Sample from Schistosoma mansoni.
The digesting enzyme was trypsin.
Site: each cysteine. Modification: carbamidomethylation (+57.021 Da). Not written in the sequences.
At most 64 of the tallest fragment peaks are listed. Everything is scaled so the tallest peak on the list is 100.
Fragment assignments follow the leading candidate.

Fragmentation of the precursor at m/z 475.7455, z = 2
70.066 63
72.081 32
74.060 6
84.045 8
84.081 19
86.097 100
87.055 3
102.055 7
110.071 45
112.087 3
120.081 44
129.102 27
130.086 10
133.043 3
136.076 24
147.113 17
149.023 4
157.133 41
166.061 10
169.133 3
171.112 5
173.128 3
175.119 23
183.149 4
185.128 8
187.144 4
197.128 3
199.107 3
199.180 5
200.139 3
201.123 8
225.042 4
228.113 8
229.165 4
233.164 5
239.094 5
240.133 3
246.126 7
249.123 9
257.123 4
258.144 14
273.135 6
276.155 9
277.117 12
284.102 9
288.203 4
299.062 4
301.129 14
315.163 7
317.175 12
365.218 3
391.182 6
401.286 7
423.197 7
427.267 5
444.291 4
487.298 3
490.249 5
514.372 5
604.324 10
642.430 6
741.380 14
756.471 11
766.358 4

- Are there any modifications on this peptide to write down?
  No, none to report.

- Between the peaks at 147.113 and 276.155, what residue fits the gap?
  The gap amounts to 129.042; the matching residue is glutamate (E) at residue mass 129.043.

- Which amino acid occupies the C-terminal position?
  Lysine (K)

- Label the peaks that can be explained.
  72.081 is imm. V; 84.045 is imm. E-H2O; 84.081 is imm. K-NH3; 86.097 is imm. L/I; 102.055 is imm. E; 120.081 is imm. F; 129.102 is y1-H2O; 130.086 is y1-NH3; 147.113 is y1; 157.133 is a2; 185.128 is b2; 258.144 is y2-H2O; 276.155 is y2; 391.182 is y3; 490.249 is y4; 766.358 is y6

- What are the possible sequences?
  AIFEVDEK 99%

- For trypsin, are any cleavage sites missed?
  None.